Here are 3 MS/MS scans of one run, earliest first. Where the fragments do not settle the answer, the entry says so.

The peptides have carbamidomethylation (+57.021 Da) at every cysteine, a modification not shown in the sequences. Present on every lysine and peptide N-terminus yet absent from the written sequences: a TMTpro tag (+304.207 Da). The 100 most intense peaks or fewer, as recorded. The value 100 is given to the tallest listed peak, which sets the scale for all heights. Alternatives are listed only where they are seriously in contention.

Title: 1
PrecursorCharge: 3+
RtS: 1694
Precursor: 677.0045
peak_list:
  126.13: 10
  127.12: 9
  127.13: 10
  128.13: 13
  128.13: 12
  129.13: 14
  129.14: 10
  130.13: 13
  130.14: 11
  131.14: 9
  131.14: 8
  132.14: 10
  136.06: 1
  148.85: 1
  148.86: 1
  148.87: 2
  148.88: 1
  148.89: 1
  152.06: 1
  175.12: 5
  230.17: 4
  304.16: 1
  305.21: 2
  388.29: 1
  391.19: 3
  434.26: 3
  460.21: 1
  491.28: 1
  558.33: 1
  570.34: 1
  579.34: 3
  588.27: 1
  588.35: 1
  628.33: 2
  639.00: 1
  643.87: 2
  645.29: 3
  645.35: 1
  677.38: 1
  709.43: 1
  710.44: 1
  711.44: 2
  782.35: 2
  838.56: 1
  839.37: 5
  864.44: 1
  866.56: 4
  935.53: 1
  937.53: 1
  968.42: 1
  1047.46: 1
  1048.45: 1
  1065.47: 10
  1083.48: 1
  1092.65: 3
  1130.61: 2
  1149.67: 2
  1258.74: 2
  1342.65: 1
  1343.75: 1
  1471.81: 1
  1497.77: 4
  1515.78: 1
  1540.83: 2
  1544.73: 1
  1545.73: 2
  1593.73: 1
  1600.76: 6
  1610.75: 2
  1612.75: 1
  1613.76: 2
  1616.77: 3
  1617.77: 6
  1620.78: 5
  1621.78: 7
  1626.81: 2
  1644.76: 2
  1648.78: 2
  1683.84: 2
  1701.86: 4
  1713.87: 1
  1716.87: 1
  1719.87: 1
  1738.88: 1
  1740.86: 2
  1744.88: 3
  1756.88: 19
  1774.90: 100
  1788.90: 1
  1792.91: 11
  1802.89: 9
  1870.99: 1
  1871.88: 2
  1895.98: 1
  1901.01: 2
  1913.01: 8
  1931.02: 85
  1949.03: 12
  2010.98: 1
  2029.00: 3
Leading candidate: EKPEGHGQS(ph)SER (98%)
Cleavages seen: 10 of 11; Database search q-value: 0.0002; Stretches of unproven order: P3-E4
Peak identities:
ion	m/z
tag reporter	129.13
tag reporter	128.13
tag reporter	130.13
tag reporter	128.13
tag reporter	130.14
y(10)-H3PO4	1065.47
tag reporter	126.13
tag reporter	127.13
tag reporter	132.14
tag reporter	129.14
tag reporter	127.12
tag reporter	131.14
tag reporter	131.14
b(9)-NH3	1621.78
y(1)	175.12
y(8)-H3PO4	839.37
b(9)-H2O	1620.78
y(11)-H3PO4	1497.77
b(2)	866.56
precursor	2029.00
b(1)	434.26
y(6)-H3PO4	645.29
b(4)	1092.65
y(3)	391.19
b(9)-H3PO4	1540.83
b(6)²⁺	643.87
whole tag	305.21
b(5)	1149.67
y(7)-H3PO4	782.35
a(2)	838.56
b(7)	1343.75
b(8)	1471.81
y(4)-H3PO4	460.21
y(9)-H3PO4	968.42
y(2)	304.16
y(5)-H3PO4	588.27

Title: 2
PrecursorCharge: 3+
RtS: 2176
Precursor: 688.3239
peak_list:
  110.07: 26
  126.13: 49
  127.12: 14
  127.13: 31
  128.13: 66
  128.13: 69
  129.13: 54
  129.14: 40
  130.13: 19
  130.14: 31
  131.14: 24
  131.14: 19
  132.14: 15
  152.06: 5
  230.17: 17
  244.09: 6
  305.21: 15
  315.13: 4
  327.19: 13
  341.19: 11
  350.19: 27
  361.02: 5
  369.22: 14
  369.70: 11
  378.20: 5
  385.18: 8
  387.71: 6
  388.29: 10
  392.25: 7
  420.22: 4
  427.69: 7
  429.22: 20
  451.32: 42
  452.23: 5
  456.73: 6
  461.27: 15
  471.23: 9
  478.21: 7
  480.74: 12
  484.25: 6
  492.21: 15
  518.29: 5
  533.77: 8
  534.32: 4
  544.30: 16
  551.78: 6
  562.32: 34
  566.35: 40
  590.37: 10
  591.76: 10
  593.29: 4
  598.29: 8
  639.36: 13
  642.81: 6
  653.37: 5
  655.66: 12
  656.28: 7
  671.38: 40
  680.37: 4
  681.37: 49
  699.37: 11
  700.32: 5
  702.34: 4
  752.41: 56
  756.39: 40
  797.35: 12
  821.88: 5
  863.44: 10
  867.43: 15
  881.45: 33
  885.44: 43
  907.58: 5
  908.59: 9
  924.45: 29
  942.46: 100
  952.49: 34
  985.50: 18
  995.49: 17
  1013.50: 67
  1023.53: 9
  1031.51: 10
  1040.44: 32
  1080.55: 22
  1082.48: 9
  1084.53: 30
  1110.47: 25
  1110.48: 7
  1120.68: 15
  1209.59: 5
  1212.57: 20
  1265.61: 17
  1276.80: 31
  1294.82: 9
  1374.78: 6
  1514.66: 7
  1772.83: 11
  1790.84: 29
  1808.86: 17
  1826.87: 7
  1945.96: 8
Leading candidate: SS(ph)THGEGAAEADDK (80%) / SST(ph)HGEGAAEADDK (15%)
These differ only in where the modification sits.
Peak identities, taking the likeliest candidate:
ion	m/z
b(7)-H3PO4	942.46
tag reporter	128.13
b(8)-H3PO4	1013.50
tag reporter	128.13
y(4)	752.41
tag reporter	129.13
y(3)	681.37
tag reporter	126.13
b(6)-H3PO4	885.44
y(1)	451.32
y(2)	566.35
b(5)-H3PO4	756.39
tag reporter	129.14
b(3)-H3PO4	562.32
y(6)	952.49
y(5)	881.45
b(7)	1040.44
tag reporter	130.14
tag reporter	127.13
b(9)-H3PO4	1084.53
b(4)-H3PO4²⁺	350.19
Imm-H	110.07
tag reporter	131.14
y(8)	1080.55
tag reporter	131.14
tag reporter	130.13
tag reporter	132.14
whole tag	305.21
b(2)-H3PO4	461.27
b(6)²⁺	492.21
tag reporter	127.12
precursor-H3PO4³⁺	655.66
b(4)	797.35
b(4)-H3PO4	699.37
y(5)-H2O	863.44
b(9)²⁺	591.76
y(7)	1023.53
b(5)²⁺	427.69
b(10)²⁺	656.28
b(1)	392.25
b(13)-H3PO4	1514.66
b(11)-H3PO4²⁺	642.81
internal GEG	244.09
y(9)	1209.59
b(12)-H3PO4²⁺	700.32
y(11)²⁺	702.34
internal GEGA	315.13

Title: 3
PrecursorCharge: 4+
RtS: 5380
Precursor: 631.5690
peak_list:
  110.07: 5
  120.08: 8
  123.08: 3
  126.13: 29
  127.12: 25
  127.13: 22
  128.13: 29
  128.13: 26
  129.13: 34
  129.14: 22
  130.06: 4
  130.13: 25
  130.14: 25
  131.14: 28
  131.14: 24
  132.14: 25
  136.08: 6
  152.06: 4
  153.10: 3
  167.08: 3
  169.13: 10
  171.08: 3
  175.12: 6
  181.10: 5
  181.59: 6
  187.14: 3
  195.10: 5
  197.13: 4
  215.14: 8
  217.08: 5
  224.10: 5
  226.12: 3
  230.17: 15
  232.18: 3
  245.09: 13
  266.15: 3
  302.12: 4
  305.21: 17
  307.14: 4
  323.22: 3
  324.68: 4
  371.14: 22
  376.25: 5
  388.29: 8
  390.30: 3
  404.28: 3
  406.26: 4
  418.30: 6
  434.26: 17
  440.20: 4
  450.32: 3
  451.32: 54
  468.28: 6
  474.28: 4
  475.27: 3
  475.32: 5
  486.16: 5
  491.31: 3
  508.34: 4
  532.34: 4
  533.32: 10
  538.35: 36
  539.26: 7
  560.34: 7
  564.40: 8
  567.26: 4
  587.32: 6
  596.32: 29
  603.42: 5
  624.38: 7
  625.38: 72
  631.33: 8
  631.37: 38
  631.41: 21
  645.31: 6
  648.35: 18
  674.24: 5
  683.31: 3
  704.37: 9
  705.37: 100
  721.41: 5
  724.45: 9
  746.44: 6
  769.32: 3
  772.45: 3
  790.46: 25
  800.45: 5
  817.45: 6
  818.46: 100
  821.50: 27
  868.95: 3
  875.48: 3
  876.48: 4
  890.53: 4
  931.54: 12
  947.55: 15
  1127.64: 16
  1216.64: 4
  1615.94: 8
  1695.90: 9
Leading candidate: EVDGLLTSDPM(ox)GS(ph)PVSSK (99%)
Cleavages seen: 12 of 17; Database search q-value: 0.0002; Stretches of unproven order: T7-D9, P10-S13
Peak identities:
ion	m/z
b(4)	705.37
b(5)	818.46
y(3)	625.38
y(1)	451.32
y(2)	538.35
tag reporter	129.13
tag reporter	128.13
tag reporter	126.13
y(9)-H3PO4²⁺	596.32
tag reporter	131.14
y(5)	821.50
tag reporter	128.13
tag reporter	130.14
tag reporter	127.12
tag reporter	130.13
tag reporter	132.14
a(5)	790.46
tag reporter	131.14
tag reporter	127.13
tag reporter	129.14
b(3)	648.35
whole tag	305.21
b(1)	434.26
y(7)-H3PO4	947.55
internal PM(ox)	245.09
b(6)	931.54
internal PV-CO	169.13
b(2)	533.32
y(4)	724.45
internal LT	215.14
y(9)²⁺	645.31
b(5)-H2O	800.45
internal PV	197.13
y(6)-H3PO4	890.53
y(7)-H3PO4²⁺	474.28
b(9)-H2O	1216.64
a(1)	406.26
internal PM(ox)G	302.12
internal LT-CO	187.14

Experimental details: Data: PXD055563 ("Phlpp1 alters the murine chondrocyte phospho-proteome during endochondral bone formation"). Organism of origin: Mus musculus. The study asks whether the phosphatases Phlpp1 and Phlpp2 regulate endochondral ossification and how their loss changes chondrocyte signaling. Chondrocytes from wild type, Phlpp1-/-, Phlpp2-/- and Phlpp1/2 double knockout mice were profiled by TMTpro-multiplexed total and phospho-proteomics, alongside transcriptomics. Experimental condition: material: chondrocytes; extract: phosphopeptide enriched (Fe-NTA); fraction: 04. enzyme=trypsin. The instrument was Orbitrap Fusion Lumos.